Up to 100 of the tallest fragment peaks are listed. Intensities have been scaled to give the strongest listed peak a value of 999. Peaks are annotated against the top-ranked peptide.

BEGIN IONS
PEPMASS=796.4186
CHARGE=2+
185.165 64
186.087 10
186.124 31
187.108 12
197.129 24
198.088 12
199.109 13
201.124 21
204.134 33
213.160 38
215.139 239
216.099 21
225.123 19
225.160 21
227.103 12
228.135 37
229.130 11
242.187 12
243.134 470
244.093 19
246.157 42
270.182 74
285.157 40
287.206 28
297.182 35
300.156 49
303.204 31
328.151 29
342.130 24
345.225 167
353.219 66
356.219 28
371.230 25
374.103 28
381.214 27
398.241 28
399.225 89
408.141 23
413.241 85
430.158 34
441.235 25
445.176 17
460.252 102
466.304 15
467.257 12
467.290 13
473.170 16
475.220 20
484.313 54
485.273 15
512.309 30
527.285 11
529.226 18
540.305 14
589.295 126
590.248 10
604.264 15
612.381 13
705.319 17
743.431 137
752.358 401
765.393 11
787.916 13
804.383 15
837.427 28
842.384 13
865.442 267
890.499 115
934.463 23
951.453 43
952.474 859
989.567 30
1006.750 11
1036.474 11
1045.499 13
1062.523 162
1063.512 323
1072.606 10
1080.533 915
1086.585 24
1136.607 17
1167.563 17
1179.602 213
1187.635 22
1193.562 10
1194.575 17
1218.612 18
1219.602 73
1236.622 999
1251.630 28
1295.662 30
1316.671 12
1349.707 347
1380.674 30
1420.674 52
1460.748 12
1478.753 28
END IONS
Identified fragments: 198.088 is internal QS-H2O, 201.124 is internal SL, 215.139 is a(2), 216.099 is internal QS, 225.123 is b(2)-H2O, 228.135 is internal VQ, 229.130 is y(2)-NH3, 243.134 is b(2), 246.157 is y(2), 270.182 is internal IGV, 285.157 is internal GVQ, 300.156 is internal EIG, 345.225 is y(3), 356.219 is b(3), 398.241 is internal IGVQ, 399.225 is internal EIGV, 408.141 is internal YED, 413.241 is b(4), 460.252 is y(4), 484.313 is a(5), 512.309 is b(5), 589.295 is y(5), 752.358 is y(6), 865.442 is y(7), 934.463 is y(8)-H2O, 952.474 is y(8), 1062.523 is y(9)-H2O, 1063.512 is y(9)-NH3, 1080.533 is y(9), 1179.602 is y(10), 1218.612 is y(11)-H2O, 1219.602 is y(11)-NH3, 1236.622 is y(11), 1349.707 is y(12), 1460.748 is y(13)-H2O, 1478.753 is y(13)
Candidate sequences:
  LEIGVQSLYEDVAR [high, 99%]
Mods: none
Elemental formula: C70H114N18O24
Mass error: -1.7 ppm
Matched intensity: 80%
Cleavages seen: 12 of 13
Species: Saccharomyces cerevisiae
Precursor neutral mass: 1590.823 Da

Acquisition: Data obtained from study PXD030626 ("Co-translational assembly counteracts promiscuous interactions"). Derived from Saccharomyces cerevisiae. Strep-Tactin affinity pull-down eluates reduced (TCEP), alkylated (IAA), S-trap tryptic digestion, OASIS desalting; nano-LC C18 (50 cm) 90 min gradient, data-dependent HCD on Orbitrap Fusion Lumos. Sample conditions: material: affinity pull-down eluate. Proteolysis was carried out with trypsin. Instrument for these spectra: Orbitrap Fusion Lumos. These are deconvoluted peaks, so an ion of higher charge, the precursor included, can appear at its 1+ m/z.